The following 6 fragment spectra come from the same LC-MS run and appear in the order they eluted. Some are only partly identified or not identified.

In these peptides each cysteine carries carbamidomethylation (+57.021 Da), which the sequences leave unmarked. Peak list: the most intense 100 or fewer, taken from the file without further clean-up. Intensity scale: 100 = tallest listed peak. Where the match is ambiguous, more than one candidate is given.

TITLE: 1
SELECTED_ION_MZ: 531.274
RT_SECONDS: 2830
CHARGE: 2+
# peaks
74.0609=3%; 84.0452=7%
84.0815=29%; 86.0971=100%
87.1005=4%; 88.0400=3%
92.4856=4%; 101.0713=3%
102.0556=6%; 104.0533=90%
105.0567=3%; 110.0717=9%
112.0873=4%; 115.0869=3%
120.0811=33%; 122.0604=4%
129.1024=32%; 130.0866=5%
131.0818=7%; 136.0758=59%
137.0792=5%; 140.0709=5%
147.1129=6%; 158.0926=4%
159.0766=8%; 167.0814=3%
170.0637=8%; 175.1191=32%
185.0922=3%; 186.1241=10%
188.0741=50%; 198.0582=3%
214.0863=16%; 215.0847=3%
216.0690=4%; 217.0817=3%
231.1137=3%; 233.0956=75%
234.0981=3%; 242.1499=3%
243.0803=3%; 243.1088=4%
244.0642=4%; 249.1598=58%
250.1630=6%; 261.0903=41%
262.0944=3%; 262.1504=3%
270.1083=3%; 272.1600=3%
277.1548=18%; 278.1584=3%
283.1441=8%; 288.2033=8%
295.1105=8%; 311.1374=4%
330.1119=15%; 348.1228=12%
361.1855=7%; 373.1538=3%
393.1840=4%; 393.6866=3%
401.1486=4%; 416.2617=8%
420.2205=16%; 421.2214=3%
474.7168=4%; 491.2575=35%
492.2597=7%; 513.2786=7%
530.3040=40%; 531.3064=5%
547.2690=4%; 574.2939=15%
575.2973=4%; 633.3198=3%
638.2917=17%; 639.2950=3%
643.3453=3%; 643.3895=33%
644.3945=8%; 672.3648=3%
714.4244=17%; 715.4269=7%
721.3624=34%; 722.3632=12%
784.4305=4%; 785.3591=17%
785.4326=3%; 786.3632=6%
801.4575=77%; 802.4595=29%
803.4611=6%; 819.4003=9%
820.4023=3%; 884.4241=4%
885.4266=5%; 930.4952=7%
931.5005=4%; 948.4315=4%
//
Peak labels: nothing assigned
Call: no reliable match

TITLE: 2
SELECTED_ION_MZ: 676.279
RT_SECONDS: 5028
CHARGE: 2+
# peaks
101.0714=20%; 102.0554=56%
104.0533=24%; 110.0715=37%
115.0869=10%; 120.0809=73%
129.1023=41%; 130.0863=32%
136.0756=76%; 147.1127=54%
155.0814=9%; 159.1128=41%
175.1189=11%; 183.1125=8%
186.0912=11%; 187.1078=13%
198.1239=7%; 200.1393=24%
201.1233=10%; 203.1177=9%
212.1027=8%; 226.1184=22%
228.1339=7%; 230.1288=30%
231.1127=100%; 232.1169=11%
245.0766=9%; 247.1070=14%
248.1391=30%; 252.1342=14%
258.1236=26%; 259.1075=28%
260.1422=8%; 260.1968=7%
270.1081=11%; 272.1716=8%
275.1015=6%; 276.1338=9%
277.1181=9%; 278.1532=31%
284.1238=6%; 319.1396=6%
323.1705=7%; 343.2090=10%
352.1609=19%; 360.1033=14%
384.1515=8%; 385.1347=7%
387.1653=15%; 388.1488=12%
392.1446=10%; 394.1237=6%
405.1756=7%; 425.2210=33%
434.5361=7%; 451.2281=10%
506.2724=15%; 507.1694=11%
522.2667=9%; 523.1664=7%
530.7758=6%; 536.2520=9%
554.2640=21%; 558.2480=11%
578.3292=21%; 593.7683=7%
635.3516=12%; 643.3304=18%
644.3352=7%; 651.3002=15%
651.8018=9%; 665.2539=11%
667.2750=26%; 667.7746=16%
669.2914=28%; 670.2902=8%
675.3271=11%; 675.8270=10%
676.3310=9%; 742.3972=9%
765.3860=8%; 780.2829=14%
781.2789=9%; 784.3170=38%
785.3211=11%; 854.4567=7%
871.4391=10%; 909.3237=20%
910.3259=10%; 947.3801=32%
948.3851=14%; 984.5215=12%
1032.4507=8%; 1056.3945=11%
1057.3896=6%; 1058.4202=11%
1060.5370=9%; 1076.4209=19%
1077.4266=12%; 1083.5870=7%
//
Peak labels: nothing assigned
Call: no confident match

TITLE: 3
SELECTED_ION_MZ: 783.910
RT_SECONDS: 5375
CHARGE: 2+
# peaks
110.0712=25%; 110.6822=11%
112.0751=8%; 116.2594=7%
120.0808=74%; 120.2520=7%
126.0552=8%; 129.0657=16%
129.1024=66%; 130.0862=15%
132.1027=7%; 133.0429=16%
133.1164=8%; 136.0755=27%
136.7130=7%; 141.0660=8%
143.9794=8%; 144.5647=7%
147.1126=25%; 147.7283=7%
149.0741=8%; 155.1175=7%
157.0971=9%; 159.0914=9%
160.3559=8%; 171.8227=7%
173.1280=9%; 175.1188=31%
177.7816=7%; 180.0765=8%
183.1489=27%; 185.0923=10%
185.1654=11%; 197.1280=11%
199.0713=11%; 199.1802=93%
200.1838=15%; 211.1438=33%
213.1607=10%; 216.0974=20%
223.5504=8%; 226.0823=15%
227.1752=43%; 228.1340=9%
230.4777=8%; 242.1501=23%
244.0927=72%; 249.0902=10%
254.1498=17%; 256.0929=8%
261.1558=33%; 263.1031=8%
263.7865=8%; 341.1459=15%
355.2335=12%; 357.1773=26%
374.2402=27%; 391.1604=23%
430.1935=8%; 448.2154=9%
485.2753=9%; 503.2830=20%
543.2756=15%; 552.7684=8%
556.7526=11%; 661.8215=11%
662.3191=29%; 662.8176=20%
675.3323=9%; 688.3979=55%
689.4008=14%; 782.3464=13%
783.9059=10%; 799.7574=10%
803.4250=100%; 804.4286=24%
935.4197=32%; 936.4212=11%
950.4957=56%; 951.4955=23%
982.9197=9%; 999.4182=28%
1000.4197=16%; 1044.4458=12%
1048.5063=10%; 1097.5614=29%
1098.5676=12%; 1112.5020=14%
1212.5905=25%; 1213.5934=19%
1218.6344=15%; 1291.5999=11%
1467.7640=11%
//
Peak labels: nothing assigned
Call: none found

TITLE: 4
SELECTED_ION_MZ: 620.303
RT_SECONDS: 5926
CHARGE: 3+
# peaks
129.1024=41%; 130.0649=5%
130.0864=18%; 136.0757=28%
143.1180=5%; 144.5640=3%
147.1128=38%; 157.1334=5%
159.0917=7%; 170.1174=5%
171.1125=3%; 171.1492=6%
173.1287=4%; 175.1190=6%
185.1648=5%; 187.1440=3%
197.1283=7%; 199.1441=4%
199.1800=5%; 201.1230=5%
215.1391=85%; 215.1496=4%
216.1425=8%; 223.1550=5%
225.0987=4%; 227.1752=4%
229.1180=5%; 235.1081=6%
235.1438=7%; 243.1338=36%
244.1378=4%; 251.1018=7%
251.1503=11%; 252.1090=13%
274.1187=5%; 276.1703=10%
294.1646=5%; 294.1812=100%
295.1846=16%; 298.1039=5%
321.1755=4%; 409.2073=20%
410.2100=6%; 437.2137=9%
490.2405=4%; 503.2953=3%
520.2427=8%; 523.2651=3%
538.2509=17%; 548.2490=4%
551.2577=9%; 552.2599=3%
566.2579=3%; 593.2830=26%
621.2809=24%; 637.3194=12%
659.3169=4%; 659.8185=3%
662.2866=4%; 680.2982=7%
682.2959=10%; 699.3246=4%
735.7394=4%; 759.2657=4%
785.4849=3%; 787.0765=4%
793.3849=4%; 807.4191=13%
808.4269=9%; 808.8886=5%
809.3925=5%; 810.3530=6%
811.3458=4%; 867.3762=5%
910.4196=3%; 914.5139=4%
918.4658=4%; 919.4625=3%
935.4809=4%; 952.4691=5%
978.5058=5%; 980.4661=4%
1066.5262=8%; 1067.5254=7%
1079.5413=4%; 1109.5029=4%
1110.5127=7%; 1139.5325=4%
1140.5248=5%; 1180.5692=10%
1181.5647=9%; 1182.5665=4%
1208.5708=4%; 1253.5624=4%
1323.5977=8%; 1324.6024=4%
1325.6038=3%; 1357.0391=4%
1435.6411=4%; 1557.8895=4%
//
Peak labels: nothing assigned
Call: not identified

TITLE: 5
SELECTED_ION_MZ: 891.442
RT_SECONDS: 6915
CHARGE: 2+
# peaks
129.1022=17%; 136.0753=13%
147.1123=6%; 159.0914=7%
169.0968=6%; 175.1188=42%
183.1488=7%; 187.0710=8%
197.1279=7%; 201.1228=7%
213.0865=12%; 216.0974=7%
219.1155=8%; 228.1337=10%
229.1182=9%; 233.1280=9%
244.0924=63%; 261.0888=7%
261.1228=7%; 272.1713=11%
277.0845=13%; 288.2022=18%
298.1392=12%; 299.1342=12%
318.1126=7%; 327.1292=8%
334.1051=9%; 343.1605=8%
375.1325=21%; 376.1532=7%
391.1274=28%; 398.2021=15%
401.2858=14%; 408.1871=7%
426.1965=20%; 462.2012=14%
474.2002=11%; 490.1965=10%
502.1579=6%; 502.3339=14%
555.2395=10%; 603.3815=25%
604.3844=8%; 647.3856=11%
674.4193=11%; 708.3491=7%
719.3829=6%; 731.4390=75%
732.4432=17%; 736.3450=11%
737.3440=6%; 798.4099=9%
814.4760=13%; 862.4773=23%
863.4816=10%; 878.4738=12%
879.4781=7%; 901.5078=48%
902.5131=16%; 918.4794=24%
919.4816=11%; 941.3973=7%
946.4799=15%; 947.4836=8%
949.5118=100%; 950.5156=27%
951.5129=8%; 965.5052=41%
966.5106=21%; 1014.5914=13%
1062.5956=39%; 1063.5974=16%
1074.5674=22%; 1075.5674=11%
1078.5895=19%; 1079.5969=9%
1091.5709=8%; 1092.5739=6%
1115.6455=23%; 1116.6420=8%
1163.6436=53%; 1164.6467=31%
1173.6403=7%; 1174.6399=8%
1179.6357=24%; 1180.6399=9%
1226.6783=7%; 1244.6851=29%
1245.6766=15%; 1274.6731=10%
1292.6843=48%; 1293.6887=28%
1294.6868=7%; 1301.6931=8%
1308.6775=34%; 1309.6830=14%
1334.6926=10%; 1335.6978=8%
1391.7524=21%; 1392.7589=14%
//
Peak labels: nothing assigned
Call: unassigned

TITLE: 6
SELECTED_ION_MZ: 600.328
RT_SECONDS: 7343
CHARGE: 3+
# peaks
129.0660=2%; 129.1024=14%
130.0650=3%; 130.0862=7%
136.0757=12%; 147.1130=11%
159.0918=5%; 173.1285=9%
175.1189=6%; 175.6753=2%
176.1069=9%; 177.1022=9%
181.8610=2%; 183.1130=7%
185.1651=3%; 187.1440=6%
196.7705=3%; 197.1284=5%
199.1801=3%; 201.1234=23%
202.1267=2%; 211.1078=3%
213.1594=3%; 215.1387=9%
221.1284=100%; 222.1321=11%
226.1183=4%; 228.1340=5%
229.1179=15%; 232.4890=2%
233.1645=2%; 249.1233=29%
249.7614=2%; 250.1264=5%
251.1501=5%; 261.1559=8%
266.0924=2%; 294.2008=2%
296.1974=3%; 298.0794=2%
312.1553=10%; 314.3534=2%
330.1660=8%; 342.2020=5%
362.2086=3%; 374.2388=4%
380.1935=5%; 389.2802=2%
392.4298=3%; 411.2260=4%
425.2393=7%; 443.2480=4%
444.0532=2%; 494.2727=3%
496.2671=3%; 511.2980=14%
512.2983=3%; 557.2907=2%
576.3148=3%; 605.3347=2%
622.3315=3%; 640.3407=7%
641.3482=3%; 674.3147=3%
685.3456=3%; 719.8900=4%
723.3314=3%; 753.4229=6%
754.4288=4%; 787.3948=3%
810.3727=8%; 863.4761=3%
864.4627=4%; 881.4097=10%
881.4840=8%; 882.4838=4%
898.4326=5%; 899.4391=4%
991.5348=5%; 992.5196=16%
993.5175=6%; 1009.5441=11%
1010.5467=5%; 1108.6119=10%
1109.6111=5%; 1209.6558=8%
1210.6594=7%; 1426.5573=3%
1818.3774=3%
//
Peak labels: nothing assigned
Call: unidentified

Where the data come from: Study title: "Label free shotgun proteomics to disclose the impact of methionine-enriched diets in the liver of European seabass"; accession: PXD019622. Organism(s): Dicentrarchus labrax. Conditions of this sample: material: liver; time: 85 days of feeding. The peptides result from digestion with trypsin. The instrument was Q Exactive.